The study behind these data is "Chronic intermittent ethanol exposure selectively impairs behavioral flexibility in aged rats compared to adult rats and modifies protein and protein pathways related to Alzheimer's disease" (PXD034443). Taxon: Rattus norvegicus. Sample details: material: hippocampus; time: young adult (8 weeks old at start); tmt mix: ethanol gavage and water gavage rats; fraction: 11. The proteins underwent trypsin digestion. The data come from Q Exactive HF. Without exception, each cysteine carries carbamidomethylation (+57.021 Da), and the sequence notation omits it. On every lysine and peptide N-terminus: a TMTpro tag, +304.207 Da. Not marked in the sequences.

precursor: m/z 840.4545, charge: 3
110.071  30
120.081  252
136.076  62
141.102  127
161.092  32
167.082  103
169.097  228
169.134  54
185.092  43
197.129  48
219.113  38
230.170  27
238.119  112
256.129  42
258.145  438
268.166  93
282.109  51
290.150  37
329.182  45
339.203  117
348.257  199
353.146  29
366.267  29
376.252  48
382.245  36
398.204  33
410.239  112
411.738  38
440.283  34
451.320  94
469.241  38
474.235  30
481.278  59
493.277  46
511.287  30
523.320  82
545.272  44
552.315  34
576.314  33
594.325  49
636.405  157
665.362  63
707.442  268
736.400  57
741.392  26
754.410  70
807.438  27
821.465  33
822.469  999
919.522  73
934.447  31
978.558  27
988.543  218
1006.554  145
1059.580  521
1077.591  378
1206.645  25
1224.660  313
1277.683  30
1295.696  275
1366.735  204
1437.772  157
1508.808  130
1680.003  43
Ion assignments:
161.092 → y2
258.145 → y3
329.182 → y4
376.252 → b1
523.320 → b2
636.405 → b3
707.442 → b4
822.469 → b5
919.522 → b6
1006.554 → b7
1077.591 → b8
1224.660 → b9
1295.696 → b10
1366.735 → b11
1437.772 → b12
1508.808 → b13
988.543 → b7-H2O
1059.580 → b8-H2O
1206.645 → b9-H2O
1277.683 → b10-H2O
348.257 → a1
978.558 → a7
141.102 → internal AP-CO
167.082 → internal PS-H2O
169.097 → internal AP
169.134 → internal PV-CO
185.092 → internal PS
197.129 → internal PV
219.113 → internal AF
238.119 → internal PSA-H2O
256.129 → internal PSA
268.166 → internal APV
290.150 → internal AFA
339.203 → internal AAPV
410.239 → internal PVAAA
474.235 → internal PSAFA
511.287 → internal PVAAAT
545.272 → internal PSAFAA
120.081 → F immonium
Suggested sequence: AFLADPSAFAAAAPVAAATTAAPAA - almost certain, 99%
Monoisotopic mass: 2518.3392 Da; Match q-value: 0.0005; Neutral mass: 2518.342 Da; Termini: one end was not made by the enzyme; Residues whose order the peaks leave open: P14-A21